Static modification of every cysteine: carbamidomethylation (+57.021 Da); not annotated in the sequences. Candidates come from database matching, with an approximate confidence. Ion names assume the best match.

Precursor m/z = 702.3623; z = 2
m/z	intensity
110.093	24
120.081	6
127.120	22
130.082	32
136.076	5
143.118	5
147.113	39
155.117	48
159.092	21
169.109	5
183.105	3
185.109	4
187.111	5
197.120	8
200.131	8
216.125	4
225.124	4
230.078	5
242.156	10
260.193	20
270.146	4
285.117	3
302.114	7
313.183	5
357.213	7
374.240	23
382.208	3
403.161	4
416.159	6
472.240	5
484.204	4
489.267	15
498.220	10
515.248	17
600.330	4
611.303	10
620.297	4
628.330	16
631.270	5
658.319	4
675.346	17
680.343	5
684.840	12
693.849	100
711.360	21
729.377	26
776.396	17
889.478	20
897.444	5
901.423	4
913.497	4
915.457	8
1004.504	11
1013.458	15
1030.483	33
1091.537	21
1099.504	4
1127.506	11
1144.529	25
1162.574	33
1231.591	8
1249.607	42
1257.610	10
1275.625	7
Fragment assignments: 693.849 [precursor-NH3++] | 155.117 [b1] | 1249.607 [y11] | 147.113 [y1] | 1162.574 [y10] | 1030.483 [b9] | 729.377 [b7] | 1144.529 [b10] | 374.240 [y3] | 127.120 [a1] | 159.092 [immonium W] | 1091.537 [y9] | 889.478 [y7] | 675.346 [y5] | 776.396 [y6] | 515.248 [b5] | 628.330 [b6] | 489.267 [y4] | 1013.458 [b9-NH3] | 1004.504 [y8] | 1127.506 [b10-NH3] | 611.303 [b6-NH3] | 498.220 [b5-NH3] | 1257.610 [b11] | 915.457 [b8] | 1231.591 [y11-H2O] | 357.213 [y3-NH3] | 302.114 [int WD] | 416.159 [int WDN] | 230.078 [int DN] | 313.183 [b3] | 897.444 [b8-H2O] | 472.240 [y4-NH3] | 225.124 [b2-NH3] | 403.161 [int TWD] | 658.319 [y5-NH3] | 382.208 [b4-H2O]
Rank 1: (+26.02)-KSASDLTWDNLK
Conf.: 0.90
Calculated monoisotopic mass: 1402.7092 Da; Bonds covered: 11 of 11; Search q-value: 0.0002; From protein: Serotransferrin (TF, P02787); Position in protein: 453-464; Measured neutral mass: 1402.710 Da; Order not fixed by the main ion series: none

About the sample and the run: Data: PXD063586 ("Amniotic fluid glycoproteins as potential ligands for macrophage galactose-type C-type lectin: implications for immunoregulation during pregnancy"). Sample from Homo sapiens. Sample conditions: material: amniotic fluid. Cleavage enzyme: trypsin. Which instrument? Orbitrap Exploris 480.